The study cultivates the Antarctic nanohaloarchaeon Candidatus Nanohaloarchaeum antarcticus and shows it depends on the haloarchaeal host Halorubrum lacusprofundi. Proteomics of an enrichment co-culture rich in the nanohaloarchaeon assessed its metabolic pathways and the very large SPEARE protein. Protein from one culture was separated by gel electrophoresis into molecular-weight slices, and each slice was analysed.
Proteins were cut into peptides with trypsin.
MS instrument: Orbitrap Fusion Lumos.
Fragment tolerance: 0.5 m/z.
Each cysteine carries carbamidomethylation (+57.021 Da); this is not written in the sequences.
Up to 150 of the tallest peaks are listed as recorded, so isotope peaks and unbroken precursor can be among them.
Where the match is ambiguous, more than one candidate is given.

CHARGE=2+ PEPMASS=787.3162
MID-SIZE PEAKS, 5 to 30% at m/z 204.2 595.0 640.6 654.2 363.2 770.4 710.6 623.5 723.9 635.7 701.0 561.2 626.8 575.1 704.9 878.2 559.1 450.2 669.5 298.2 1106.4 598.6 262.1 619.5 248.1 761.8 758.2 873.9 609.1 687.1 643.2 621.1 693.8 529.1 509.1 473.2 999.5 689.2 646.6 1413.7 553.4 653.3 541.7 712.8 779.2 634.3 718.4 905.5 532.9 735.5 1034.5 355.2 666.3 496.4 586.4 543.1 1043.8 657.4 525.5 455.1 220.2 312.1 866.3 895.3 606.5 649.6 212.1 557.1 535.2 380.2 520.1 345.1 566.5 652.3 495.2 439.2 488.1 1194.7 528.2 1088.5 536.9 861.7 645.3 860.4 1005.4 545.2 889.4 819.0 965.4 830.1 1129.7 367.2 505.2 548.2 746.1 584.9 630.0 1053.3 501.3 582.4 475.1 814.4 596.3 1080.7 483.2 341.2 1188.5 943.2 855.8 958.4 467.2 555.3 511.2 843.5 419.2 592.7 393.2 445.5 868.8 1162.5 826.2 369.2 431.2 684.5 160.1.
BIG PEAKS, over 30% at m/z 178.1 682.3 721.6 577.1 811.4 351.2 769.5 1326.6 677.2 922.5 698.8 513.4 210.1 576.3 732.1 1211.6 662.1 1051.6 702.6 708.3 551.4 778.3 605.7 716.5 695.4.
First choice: CSDCENEQTVFGK - confident
Modified residues: only the fixed ones | Molecular formula: C62H96N18O26S2 | Monoisotopic mass: 1572.6185 Da | Precursor mass error: -0.4 ppm | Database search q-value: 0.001
Annotation: 204.2 -> y2; 220.2 -> a2; 248.1 -> b2; 345.1 -> b3-H2O; 351.2 -> y3; 363.2 -> b3; 450.2 -> y4; 495.2 -> a4; 505.2 -> b4-H2O; 551.4 -> y5; 606.5 -> y10++; 652.3 -> b5; 778.3 -> precursor-H2O++; 895.3 -> b7; 905.5 -> y8-NH3; 922.5 -> y8; 1034.5 -> y9-NH3; 1051.6 -> y9; 1106.4 -> b9-H2O; 1211.6 -> y10; 1326.6 -> y11; 1413.7 -> y12